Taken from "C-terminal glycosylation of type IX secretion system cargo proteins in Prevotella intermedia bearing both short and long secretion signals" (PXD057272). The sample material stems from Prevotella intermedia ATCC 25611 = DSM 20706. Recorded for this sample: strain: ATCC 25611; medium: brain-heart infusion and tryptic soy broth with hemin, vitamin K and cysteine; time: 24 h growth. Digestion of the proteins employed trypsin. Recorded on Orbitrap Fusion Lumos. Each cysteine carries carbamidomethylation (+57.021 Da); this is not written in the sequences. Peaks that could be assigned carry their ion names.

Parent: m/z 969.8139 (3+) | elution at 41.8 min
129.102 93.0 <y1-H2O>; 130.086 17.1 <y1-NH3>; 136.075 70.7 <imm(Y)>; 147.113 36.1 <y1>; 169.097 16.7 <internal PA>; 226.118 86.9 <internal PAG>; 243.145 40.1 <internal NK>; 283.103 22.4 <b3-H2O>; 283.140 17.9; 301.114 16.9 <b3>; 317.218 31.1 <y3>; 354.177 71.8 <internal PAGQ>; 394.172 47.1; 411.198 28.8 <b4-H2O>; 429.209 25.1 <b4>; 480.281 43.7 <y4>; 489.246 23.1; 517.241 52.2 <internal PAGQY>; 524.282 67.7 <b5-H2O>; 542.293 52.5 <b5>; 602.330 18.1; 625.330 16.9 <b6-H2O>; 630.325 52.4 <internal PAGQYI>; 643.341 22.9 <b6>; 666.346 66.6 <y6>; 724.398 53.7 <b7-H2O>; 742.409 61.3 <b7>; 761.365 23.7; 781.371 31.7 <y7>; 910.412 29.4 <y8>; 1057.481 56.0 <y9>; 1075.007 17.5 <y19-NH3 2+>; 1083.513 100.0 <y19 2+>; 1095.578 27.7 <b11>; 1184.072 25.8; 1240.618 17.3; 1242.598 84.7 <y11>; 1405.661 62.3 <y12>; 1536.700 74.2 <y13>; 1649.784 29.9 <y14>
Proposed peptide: EGNKITVPAGQYIMYGKFEDGEYGIK
Confidence: 99%
Modified residues: none
Formula: C132H199N31O41S
Calculated mass: 2906.4160 Da
Precursor error: +1.3 ppm
Bond coverage: 17 of 25
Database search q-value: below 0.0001
Observed mass: 2906.420 Da
Order taken from the database: E1-N3, P8-Q11, G16-K17, G21-E22, G24-I25